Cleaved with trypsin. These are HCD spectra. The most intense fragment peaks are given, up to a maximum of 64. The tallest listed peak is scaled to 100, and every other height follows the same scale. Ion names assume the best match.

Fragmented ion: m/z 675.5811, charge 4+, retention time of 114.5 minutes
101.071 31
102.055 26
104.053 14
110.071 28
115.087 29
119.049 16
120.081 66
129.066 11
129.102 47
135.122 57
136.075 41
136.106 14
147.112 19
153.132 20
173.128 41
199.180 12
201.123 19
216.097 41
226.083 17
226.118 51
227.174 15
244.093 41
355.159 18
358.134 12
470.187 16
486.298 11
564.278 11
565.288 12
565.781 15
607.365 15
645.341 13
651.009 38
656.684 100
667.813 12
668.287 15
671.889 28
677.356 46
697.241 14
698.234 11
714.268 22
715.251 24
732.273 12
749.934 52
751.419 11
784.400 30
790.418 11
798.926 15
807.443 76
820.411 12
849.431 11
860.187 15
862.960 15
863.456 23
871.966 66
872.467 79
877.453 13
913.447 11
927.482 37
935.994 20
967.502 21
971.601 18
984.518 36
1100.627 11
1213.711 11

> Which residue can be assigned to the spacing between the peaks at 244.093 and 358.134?
The gap comes to 114.041. The residue that fits is asparagine (N), residue mass 114.043.

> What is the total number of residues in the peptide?
Peptide length = 24 residues.

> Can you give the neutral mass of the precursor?
A neutral mass of 2698.295 Da follows from (m/z − 1.00728) × 4.

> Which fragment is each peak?
| m/z | ion |
|---|---|
| 656.684 | y17^3+ |
| 872.467 | y15^2+ isotope |
| 807.443 | y14^2+ |
| 871.966 | y15^2+ |
| 749.934 | y13^2+ |
| 226.118 | int(PQ) |
| 129.102 | y1-18 |
| 244.093 | b2 |
| 216.097 | a2 |
| 927.482 | y16-17^2+ |
| 984.518 | y17^2+ |
| 101.071 | immonium Q |
| 671.889 | y11^2+ |
| 102.055 | immonium E |
| 715.251 | b7-17 |
| 863.456 | y15-17^2+ |
| 714.268 | b7-18 |
| 935.994 | y16^2+ |
| 147.112 | y1 |
| 355.159 | int(PQE) |
| 971.601 | y8 |
| 226.083 | b2-18 |
| 470.187 | int(PQED) |
| 862.960 | y15-18^2+ |
| 607.365 | y10^2+ |
| 798.926 | y14-17^2+ |
| 358.134 | b3 |
| 732.273 | b7 |
| 486.298 | y8^2+ |
| 1213.711 | y10 |
| 1100.627 | y9 |

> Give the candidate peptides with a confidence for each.
NENTEGSPQEDGVELEGLKQRLEK (prob. 99%)

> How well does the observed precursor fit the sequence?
-3.4 ppm, based on a calculated m/z of 675.5834.